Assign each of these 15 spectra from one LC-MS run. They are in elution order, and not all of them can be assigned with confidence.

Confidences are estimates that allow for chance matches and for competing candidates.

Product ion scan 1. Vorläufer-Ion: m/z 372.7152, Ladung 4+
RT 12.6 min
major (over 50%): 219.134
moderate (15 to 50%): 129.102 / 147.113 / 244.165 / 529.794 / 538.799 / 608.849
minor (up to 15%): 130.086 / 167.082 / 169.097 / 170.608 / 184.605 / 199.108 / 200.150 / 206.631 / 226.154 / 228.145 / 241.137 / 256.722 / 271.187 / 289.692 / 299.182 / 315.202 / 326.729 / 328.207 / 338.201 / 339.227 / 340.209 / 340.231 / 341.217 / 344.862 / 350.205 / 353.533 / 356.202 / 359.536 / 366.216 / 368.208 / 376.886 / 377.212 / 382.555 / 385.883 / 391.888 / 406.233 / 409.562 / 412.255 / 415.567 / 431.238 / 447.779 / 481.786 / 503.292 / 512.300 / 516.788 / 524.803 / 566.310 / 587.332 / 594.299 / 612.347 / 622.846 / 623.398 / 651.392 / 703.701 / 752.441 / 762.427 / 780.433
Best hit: RAAS[Dehydrated]PEKRPTPAPK (leaning) or RAASPE[Dehydrated]KRPTPAPK (doubtful)
The doubt is over which residue is modified.
Assigned peaks for the leading candidate: 129.10 is y1-H2O; 130.09 is y1-NH3; 147.11 is y1; 184.61 is b4++; 200.15 is a2; 206.63 is y4++; 226.15 is y2-H2O; 228.15 is b2; 244.17 is y2; 271.19 is a3; 299.18 is b3; 315.20 is y3; 359.54 is b10+++; 391.89 is b11+++; 412.26 is y4; 415.57 is b12+++; 431.24 is b8-NH3++; 447.78 is y8++; 503.29 is y9-H2O++; 512.30 is y9++; 529.79 is b10-H2O++; 538.80 is b10++; 587.33 is b11++; 594.30 is b6; 622.85 is b12++

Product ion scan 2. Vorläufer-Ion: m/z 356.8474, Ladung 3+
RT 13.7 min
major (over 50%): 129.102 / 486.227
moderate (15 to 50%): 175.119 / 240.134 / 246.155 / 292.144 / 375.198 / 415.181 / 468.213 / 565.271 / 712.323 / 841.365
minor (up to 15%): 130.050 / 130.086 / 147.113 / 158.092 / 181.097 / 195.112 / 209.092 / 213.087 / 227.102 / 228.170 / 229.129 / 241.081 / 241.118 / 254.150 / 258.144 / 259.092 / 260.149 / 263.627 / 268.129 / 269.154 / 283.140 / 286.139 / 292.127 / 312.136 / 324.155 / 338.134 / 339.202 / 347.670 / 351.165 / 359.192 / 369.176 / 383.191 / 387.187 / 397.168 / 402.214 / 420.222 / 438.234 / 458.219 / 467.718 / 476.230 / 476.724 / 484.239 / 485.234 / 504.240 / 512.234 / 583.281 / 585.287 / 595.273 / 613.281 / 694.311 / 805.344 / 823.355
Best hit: VKEEPE[Dehydrated]EAR (fairly confident)
Chemical formula: C45H73N13O17
Stretches of unproven order: none
Assigned peaks: 158.09 is y1-NH3; 175.12 is y1; 181.10 is internal PE[Dehydrated]-CO; 209.09 is internal PE[Dehydrated]; 213.09 is internal E[Dehydrated]E-CO; 227.10 is internal EP; 228.17 is b2; 229.13 is y2-NH3; 240.13 is internal KE-H2O; 241.08 is internal E[Dehydrated]E; 246.16 is y2; 258.14 is internal KE; 259.09 is internal EE; 283.14 is y5-H2O++; 292.14 is y5++; 338.13 is internal EPE[Dehydrated]; 339.20 is b3-H2O; 347.67 is b6++; 369.18 is internal KEE-H2O; 375.20 is y3; 387.19 is internal KEE; 476.23 is y8-H2O++; 476.72 is y8-NH3++; 484.24 is internal KEEP; 485.23 is y8++; 486.23 is y4; 565.27 is y5-H2O; 583.28 is y5; 694.31 is y6-H2O; 712.32 is y6; 823.36 is y7-H2O; 841.37 is y7

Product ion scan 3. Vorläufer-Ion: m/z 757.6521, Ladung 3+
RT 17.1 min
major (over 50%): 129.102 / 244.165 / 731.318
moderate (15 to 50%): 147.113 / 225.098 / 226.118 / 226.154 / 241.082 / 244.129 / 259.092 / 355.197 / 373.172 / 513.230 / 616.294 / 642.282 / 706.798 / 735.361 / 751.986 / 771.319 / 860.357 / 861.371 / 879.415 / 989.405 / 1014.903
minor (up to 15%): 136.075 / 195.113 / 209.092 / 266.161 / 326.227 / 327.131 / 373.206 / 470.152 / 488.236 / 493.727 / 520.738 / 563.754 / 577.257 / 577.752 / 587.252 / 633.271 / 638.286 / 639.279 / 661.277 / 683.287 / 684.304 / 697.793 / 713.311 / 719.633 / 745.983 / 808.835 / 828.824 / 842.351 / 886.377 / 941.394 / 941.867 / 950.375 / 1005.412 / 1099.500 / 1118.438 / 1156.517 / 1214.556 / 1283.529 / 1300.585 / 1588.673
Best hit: DKEQHKEEEEEEN[Deamidated]GADEPK (confident)
Chemical formula: C91H139N25O43
Stretches of unproven order: D1-K2, Q4-H5, K6-E9, G14-A15
Assigned peaks: 129.10 is y1-H2O; 147.11 is y1; 226.12 is b2-H2O; 226.15 is y2-H2O; 241.08 is internal EE-H2O; 244.13 is b2; 244.17 is y2; 259.09 is internal EE; 266.16 is internal HK; 355.20 is y3-H2O; 373.17 is b3; 373.21 is y3; 488.24 is y4; 577.26 is b9++; 616.29 is y6; 633.27 is b10-NH3++; 638.29 is b5; 697.79 is b11-NH3++; 713.31 is y7-H2O; 731.32 is y7; 751.99 is prec-NH3+++; 808.84 is y14-NH3++; 842.35 is y8-H2O; 860.36 is y8; 941.39 is y16-NH3++; 989.41 is y9; 1118.44 is y10

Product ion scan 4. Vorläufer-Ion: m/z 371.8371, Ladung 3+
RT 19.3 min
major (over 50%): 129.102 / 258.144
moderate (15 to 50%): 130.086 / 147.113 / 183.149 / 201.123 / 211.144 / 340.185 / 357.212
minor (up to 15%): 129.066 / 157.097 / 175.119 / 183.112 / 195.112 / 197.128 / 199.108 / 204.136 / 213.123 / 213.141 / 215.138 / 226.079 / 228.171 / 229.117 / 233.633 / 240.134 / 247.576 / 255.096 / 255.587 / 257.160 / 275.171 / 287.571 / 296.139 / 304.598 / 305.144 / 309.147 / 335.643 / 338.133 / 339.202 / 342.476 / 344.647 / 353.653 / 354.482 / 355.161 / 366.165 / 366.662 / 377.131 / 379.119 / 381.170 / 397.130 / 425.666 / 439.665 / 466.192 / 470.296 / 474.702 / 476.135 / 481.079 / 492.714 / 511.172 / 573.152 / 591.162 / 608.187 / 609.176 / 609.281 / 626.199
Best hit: KVEIDDDQK with an aluminium ion in place of three protons (+23.958 Da) (unlocalised) (fairly confident)
Assigned peaks: 129.10 is y1-H2O; 130.09 is y1-NH3; 147.11 is y1; 211.14 is b2-NH3; 228.17 is b2; 257.16 is y2-H2O; 258.14 is y2-NH3; 275.17 is y2; 296.14 is b5-H2O++; 305.14 is b5++; 339.20 is b3-H2O; 340.19 is b3-NH3; 353.65 is b6-H2O++; 357.21 is b3; 366.17 is prec-NH3+++; 470.30 is b4; 609.28 is b5; 626.20 is y5-H2O

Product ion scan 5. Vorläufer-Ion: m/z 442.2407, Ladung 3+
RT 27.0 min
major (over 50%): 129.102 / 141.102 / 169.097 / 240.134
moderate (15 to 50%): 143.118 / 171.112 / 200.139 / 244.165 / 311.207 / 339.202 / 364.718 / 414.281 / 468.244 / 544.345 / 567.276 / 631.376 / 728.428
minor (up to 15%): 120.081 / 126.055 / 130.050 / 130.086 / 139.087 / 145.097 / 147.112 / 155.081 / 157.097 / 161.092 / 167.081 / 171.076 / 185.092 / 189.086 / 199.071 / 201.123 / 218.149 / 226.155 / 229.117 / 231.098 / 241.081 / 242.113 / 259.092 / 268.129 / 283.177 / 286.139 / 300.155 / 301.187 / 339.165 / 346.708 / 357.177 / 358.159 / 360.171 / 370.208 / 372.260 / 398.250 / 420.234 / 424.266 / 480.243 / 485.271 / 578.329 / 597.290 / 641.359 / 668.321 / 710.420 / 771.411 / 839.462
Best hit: [Delta:H(2)C(2)]-AAAVEEPSTAKPK (fairly confident)
Stretches of unproven order: A1-A2, T9-A10
Assigned peaks: 129.10 is y1-H2O; 130.09 is y1-NH3; 141.10 is a2; 143.12 is internal AV-CO; 147.11 is y1; 157.10 is internal PS-CO; 161.09 is internal ST-CO; 167.08 is internal PS-H2O; 169.10 is b2; 171.08 is internal ST-H2O; 171.11 is internal AV; 185.09 is internal PS; 189.09 is internal ST; 200.14 is internal AK; 201.12 is internal VE-CO; 226.16 is y2-H2O; 229.12 is internal VE; 231.10 is internal EE-CO; 240.13 is b3; 241.08 is internal EE-H2O; 244.17 is y2; 259.09 is internal EE; 268.13 is internal PST-H2O; 283.18 is internal TAK-H2O; 286.14 is internal PST; 300.16 is internal AVE; 301.19 is internal TAK; 311.21 is a4; 339.20 is b4; 357.18 is internal PSTA; 358.16 is internal VEE; 364.72 is y7++; 372.26 is y3; 420.23 is y8-H2O++; 468.24 is b5; 485.27 is internal PSTAK; 544.35 is y5; 597.29 is b6; 631.38 is y6; 710.42 is y7-H2O; 728.43 is y7; 839.46 is y8-H2O

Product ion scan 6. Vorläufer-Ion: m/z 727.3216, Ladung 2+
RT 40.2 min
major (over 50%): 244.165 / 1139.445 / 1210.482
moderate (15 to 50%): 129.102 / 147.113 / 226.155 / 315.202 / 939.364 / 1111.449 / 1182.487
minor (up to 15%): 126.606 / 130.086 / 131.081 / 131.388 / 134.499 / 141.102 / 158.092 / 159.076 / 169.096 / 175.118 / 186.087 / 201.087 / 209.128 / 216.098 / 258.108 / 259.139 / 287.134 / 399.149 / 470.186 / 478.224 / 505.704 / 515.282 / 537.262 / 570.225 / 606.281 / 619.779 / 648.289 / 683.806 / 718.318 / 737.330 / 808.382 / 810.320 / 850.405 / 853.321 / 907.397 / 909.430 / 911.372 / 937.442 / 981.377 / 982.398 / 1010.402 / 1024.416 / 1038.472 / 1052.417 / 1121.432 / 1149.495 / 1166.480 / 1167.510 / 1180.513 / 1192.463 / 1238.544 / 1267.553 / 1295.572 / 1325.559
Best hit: SAGAEETAAEAEAPK with a sodium ion in place of a proton (+21.982 Da) (unlocalised) (fairly confident)
Assigned peaks: 129.10 is y1-H2O; 130.09 is y1-NH3; 131.08 is a2; 141.10 is internal AP-CO; 147.11 is y1; 159.08 is b2; 169.10 is internal AP; 201.09 is internal AE; 216.10 is b3; 226.16 is y2-H2O; 244.17 is y2; 258.11 is internal GAE; 259.14 is a4; 287.13 is b4; 315.20 is y3; 515.28 is y5; 619.78 is y12++; 648.29 is y13++; 683.81 is y14++; 718.32 is prec-H2O++; 808.38 is y8; 909.43 is y9; 911.37 is a10; 939.36 is b10; 1010.40 is b11; 1038.47 is y10; 1111.45 is a12; 1121.43 is b12-H2O; 1139.45 is b12; 1149.50 is y11-H2O; 1167.51 is y11; 1182.49 is a13; 1192.46 is b13-H2O; 1210.48 is b13; 1238.54 is y12; 1295.57 is y13

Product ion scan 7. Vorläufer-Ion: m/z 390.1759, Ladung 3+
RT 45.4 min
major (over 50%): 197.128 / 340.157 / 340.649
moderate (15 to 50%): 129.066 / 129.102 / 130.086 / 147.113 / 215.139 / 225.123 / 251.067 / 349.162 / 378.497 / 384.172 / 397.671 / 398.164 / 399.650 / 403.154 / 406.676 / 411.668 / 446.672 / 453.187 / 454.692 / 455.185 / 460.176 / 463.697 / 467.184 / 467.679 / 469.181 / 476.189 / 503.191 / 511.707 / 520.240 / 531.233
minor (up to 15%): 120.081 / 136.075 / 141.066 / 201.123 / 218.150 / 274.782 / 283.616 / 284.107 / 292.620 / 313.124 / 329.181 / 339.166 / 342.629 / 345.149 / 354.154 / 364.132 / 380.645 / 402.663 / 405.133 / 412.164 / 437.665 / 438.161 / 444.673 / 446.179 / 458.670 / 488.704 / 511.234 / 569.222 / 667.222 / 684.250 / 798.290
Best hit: unknown

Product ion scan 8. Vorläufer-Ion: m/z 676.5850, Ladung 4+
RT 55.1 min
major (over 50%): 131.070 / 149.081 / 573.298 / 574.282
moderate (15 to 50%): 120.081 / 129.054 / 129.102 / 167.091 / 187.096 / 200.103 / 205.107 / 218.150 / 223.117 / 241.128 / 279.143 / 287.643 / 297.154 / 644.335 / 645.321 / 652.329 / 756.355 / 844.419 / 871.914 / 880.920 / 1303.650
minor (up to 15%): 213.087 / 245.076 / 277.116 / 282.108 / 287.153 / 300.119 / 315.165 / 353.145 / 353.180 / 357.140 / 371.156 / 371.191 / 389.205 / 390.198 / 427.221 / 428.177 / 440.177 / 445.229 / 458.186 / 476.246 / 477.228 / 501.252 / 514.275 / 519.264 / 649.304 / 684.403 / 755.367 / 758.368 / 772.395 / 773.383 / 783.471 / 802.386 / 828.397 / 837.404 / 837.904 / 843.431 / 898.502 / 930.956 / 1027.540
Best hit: KKPTSAAVDEFEPDSASVAQAPSGNAK as its M+1 isotope (tentative) or KKPTSAAVDEFEPDSASVAQAPSGN[Deamidated]AK (doubtful)
The 1 Da shift has two readings: isotope or deamidation.
Assigned peaks for the leading candidate: 120.08 is imm F; 129.10 is b2++; 218.15 is y2; 282.11 is internal PDS-H2O; 287.15 is y6++; 297.15 is internal QAP; 300.12 is internal PDS; 315.17 is y3-NH3; 371.16 is internal PDSA; 458.19 is internal PDSAS; 476.25 is y5; 514.28 is b10++; 573.30 is y6; 644.34 is y7; 652.33 is b12++; 684.40 is b7; 755.37 is y8-NH3; 756.36 is y16-NH3++; 758.37 is b14++; 772.40 is y8; 783.47 is b8; 828.40 is b16-H2O++; 837.40 is b16++; 837.90 is b16++ 13C; 843.43 is y9; 871.91 is b17-H2O++; 880.92 is b17++; 898.50 is b9; 1027.54 is b10; 1303.65 is b12

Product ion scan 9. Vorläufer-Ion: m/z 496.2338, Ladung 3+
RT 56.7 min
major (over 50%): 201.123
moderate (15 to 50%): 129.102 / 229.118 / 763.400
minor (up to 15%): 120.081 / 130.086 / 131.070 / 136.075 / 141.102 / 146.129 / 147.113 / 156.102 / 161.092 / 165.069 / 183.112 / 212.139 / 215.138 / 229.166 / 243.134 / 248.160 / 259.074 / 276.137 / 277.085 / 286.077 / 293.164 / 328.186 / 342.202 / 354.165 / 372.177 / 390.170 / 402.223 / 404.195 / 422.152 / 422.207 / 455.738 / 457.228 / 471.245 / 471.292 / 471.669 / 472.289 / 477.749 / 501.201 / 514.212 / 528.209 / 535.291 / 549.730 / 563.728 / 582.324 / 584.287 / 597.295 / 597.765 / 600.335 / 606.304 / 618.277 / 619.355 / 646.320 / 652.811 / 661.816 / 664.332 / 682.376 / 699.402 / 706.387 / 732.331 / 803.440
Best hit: M[Oxidation]QAADAQTALAITK and a calcium ion in place of two protons (+37.947 Da), position not fixed by the fragments (tentative)
Assigned peaks: 129.10 is y1-H2O; 130.09 is y1-NH3; 147.11 is y1; 248.16 is y2; 259.07 is b2-NH3; 597.30 is y12-H2O++; 606.30 is y12++; 661.82 is y13-NH3++

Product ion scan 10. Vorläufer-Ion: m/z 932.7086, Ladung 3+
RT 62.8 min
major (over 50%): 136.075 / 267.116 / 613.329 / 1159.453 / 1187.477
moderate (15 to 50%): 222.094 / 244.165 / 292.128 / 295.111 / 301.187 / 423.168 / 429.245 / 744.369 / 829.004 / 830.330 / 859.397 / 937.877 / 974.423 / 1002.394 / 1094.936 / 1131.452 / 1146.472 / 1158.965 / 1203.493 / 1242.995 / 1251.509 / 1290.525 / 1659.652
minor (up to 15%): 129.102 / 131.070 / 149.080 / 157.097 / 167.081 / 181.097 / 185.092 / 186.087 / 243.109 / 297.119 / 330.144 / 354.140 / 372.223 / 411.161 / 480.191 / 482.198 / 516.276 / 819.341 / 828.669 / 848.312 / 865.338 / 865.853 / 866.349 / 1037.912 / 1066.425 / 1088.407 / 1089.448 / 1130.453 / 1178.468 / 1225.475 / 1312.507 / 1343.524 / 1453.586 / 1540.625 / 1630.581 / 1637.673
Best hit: MYQGGAGGAEGSAPSYSGGDDDMPSGAGPK with a sodium ion in place of a proton (+21.982 Da); the site is not settled (fairly confident)
Assigned peaks: 129.10 is y1-H2O; 136.08 is imm Y; 157.10 is internal PS-CO; 167.08 is internal PS-H2O; 185.09 is internal PS; 186.09 is internal QG; 243.11 is internal QGG; 244.17 is y2; 267.12 is a2; 292.13 is internal YQ; 295.11 is b2; 301.19 is y3; 372.22 is y4; 423.17 is b3; 429.25 is y5; 480.19 is b4; 516.28 is y6; 613.33 is y7; 744.37 is y8; 819.34 is y17++; 859.40 is y9; 974.42 is y10; 1002.39 is y21++; 1037.91 is y22++; 1066.43 is y23++; 1088.41 is b12; 1089.45 is y11; 1094.94 is y24++; 1130.45 is y25++; 1131.45 is a13; 1146.47 is y12; 1158.97 is y26++; 1159.45 is b13; 1178.47 is y27-H2O++; 1187.48 is y27++; 1203.49 is y13; 1243.00 is y28-NH3++; 1251.51 is y28++; 1290.53 is y14; 1343.52 is b15; 1453.59 is y15; 1540.63 is y16; 1637.67 is y17

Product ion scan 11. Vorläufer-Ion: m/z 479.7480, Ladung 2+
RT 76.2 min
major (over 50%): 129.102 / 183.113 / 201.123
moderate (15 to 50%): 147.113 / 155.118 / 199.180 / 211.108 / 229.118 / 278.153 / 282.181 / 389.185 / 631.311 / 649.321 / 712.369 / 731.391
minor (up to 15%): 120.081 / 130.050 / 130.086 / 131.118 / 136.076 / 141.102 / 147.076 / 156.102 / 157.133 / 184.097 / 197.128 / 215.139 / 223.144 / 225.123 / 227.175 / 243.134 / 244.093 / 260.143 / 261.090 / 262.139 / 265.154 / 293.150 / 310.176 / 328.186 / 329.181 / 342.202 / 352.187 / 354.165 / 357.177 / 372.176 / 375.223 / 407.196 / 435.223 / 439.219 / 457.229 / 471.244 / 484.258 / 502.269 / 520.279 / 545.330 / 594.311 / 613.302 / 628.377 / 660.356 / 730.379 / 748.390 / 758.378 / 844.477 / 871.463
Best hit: D[Dehydrated]IVELEMK (tentative) or DIVE[Dehydrated]LEMK (doubtful) or DIVELE[Dehydrated]MK (doubtful)
The doubt is over which residue is modified.
Assigned peaks for the leading candidate: 129.10 is y1-H2O; 130.09 is y1-NH3; 147.11 is y1; 183.11 is a2; 201.12 is internal VE-CO; 211.11 is b2; 215.14 is internal EL-CO; 225.12 is internal EL-H2O; 229.12 is internal VE; 243.13 is internal EL; 260.14 is y2-H2O; 261.09 is internal EM; 278.15 is y2; 282.18 is a3; 310.18 is b3; 342.20 is internal IVE; 354.17 is internal ELE-H2O; 372.18 is internal ELE; 389.19 is y3-H2O; 407.20 is y3; 439.22 is b4; 471.24 is internal VELE; 502.27 is y4-H2O; 520.28 is y4; 631.31 is y5-H2O; 649.32 is y5; 730.38 is y6-H2O; 748.39 is y6

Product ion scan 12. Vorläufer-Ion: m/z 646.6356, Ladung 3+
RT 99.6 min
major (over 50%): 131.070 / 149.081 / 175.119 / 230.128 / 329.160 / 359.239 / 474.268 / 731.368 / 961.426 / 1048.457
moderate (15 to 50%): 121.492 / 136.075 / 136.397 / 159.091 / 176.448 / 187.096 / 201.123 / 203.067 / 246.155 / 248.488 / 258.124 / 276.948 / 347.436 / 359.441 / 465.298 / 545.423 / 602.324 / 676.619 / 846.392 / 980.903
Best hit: WAALGYDISDDQ[Deamidated]QDIAR (fairly confident)
Chemical formula: C84H124N22O31
Stretches of unproven order: W1-A2, L4-I8
Assigned peaks: 136.08 is imm Y; 159.09 is imm W; 175.12 is y1; 201.12 is internal IS; 203.07 is internal SD; 230.13 is a2; 246.16 is y2; 258.12 is b2; 329.16 is b3; 359.24 is y3; 474.27 is y4; 602.32 is y5; 731.37 is y6; 846.39 is y7; 961.43 is y8; 1048.46 is y9

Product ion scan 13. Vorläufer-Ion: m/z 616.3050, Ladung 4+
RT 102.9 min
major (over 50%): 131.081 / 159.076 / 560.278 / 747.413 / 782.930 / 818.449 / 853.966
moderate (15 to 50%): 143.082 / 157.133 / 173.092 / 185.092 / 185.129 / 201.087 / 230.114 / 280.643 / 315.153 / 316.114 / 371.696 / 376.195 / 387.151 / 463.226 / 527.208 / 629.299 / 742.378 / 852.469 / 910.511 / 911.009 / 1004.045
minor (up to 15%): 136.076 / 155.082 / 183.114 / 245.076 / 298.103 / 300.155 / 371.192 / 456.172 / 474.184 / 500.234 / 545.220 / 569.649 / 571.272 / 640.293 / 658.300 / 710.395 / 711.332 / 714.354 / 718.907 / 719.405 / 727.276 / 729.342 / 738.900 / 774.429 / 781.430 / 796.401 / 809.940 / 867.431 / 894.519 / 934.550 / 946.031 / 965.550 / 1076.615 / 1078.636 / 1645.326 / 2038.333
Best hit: SAAEDALAAAGIRPSQILS[Phospho]PSGSGR (confident)
Chemical formula: C99H169N32O39P
Stretches of unproven order: S1-A2, E4-D5, G11-L18, G22-R25
Assigned peaks: 131.08 is a2; 143.08 is internal AA; 157.13 is internal AL-CO; 159.08 is b2; 173.09 is internal AE-CO; 185.09 is internal PS; 185.13 is internal AL; 201.09 is internal AE; 230.11 is b3; 245.08 is internal ED; 280.64 is y6++; 298.10 is internal AED-H2O; 300.16 is internal DAL; 315.15 is y7-H3PO4++; 316.11 is internal AED; 371.19 is internal DALA; 371.70 is y8-H3PO4++; 376.20 is y4; 387.15 is internal AAED; 456.17 is b5-H2O; 463.23 is y5; 474.18 is b5; 527.21 is b6-H2O; 545.22 is b6; 560.28 is y6; 629.30 is y7-H3PO4; 640.29 is b7-H2O; 658.30 is b7; 711.33 is b8-H2O; 718.91 is y14-H3PO4++; 719.41 is y14-H3PO4++ 13C; 727.28 is y7; 729.34 is b8; 742.38 is y8-H3PO4; 747.41 is y15-H3PO4++; 782.93 is y16-H3PO4++; 796.40 is y15++; 818.45 is y17-H3PO4++; 853.97 is y18-H3PO4++; 867.43 is y17++; 910.51 is y19-H3PO4++; 911.01 is y19-H3PO4++ 13C; 946.03 is y20-H3PO4++

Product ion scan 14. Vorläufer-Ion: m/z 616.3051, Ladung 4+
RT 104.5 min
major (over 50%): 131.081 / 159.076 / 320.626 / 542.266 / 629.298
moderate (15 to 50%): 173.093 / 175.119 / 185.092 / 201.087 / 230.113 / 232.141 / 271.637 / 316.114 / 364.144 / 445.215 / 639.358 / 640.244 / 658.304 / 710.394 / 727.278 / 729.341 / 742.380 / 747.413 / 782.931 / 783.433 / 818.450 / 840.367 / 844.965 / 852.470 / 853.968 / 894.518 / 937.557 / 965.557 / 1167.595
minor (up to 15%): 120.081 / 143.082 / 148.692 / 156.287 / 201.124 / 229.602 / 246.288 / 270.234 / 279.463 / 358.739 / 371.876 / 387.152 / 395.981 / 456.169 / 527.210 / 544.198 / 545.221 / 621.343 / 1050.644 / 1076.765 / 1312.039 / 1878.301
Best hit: SAAEDALAAAGIRPSQILSPSGS[Phospho]GR (tentative) or SAAEDALAAAGIRPSQILSPS[Phospho]GSGR (tentative)
The doubt is over which residue is modified.
Assigned peaks for the leading candidate: 131.08 is a2; 143.08 is internal AA; 159.08 is b2; 173.09 is internal AE-CO; 175.12 is y1; 185.09 is internal PS; 201.09 is internal AE; 201.12 is internal LS; 230.11 is b3; 232.14 is y2; 271.64 is y6-H3PO4++; 316.11 is internal AED; 320.63 is y6++; 364.14 is y7++; 387.15 is internal AAED; 445.22 is y5-H3PO4; 527.21 is b6-H2O; 542.27 is y6-H3PO4; 545.22 is b6; 629.30 is y7-H3PO4; 640.24 is y6; 658.30 is b7; 727.28 is y7; 729.34 is b8; 742.38 is y8-H3PO4; 747.41 is y15-H3PO4++; 782.93 is y16-H3PO4++; 783.43 is y16-H3PO4++ 13C; 818.45 is y17-H3PO4++; 840.37 is y8; 853.97 is y18-H3PO4++

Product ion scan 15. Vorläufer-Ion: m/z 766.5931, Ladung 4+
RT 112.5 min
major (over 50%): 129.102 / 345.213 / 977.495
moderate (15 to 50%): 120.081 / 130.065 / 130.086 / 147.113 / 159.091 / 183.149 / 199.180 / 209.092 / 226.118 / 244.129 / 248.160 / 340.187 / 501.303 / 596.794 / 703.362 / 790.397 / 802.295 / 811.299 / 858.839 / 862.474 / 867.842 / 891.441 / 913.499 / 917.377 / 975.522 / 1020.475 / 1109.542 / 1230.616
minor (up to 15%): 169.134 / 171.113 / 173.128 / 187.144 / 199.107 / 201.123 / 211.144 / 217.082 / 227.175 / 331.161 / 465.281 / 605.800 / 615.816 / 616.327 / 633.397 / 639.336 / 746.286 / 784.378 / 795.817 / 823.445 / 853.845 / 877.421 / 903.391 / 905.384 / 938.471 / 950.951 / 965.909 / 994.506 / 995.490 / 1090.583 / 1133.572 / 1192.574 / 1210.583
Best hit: no confident match

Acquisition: The specimen is from Marchantia polymorpha. Protein cleavage by trypsin. How were the spectra acquired? On Orbitrap Exploris 480, using HCD.